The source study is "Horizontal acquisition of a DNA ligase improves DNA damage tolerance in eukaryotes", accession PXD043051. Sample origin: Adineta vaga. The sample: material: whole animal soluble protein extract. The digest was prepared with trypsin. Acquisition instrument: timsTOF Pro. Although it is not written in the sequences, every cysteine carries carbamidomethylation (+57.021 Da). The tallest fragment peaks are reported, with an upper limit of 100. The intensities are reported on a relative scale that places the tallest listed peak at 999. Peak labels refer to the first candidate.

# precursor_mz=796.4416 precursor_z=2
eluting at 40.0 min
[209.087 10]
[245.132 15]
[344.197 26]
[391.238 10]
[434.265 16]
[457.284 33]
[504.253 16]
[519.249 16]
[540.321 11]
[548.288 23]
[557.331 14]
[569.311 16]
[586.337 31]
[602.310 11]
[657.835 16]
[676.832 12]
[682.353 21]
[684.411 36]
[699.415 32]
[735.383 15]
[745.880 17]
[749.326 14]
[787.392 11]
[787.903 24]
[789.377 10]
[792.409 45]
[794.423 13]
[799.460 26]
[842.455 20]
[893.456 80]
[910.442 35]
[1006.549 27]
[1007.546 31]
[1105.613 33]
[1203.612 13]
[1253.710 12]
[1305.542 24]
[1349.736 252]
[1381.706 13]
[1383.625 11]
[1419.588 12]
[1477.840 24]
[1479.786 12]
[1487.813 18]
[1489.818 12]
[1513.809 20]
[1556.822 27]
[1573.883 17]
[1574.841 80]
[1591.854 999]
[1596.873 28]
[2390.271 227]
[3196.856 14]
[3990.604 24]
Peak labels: 434.265: y(4), 735.383: y(7), 792.409: y(8), 893.456: y(9), 1006.549: y(10), 1105.613: y(11), 1349.736: y(13), 1477.840: y(14), 586.337: b(5), 699.415: b(6), 569.311: b(5)-17, 344.197: PFV internal, 457.284: PFVI internal, 1007.546: y(10) iso1
Candidate peptides:
1. NKPFVITGSVDTSVK | 0.99
Modified residues: none
Molecular formula: C71H118N18O23
Error: +4.3 ppm
Intensity explained: 25%
Bonds covered: 8 of 14
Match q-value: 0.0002
Precursor neutral mass: 1590.869 Da
Order not fixed by the main ion series: P3-F4, S9-D11, T12-K15